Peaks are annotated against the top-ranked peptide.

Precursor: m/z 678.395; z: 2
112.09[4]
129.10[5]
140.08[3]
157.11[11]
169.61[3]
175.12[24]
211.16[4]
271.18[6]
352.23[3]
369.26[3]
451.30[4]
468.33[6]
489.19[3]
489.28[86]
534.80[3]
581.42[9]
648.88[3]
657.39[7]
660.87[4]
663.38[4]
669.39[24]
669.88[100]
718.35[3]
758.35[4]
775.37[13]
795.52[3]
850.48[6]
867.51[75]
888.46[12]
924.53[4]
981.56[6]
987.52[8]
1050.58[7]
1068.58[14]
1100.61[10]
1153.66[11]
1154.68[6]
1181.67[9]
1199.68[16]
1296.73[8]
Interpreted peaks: 669.88 = p-NH3^2+ | 489.28 = y5 | 867.51 = b9 | 669.39 = p-H2O^2+ | 175.12 = y1 | 1199.68 = y13 | 1068.58 = b12 | 775.37 = y9 | 888.46 = y10 | 157.11 = y1-H2O | 1100.61 = y12 | 1181.67 = b13 | 581.42 = b5 | 987.52 = y11 | 1050.58 = b12-H2O | 468.33 = b4 | 850.48 = b9-NH3 | 271.18 = y2-NH3 | 981.56 = b11 | 451.30 = b4-NH3 | 112.09 = immonium R-NH3 | 758.35 = y9-NH3 | 924.53 = b10 | 352.23 = b3-NH3 | 534.80 = b12^2+ | 369.26 = b3 | 718.35 = y8
Candidate sequences: {"RVLVIGGGDGGSIR": "firm, 99%"}
Elemental formula: C57H102N20O18
Share of listed intensity explained: 88%
Bonds covered: 11 of 13
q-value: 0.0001
Order taken from the database: G7-D9

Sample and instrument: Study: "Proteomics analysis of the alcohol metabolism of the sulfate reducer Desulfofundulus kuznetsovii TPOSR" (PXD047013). Organism(s): Desulfofundulus sp. TPOSR. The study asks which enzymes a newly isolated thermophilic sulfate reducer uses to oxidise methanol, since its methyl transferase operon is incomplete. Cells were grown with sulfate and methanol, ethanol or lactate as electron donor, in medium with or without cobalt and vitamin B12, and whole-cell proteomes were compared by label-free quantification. Digested with trypsin. The mass spectrometer used was Orbitrap Exploris 480, with HCD as the fragmentation method.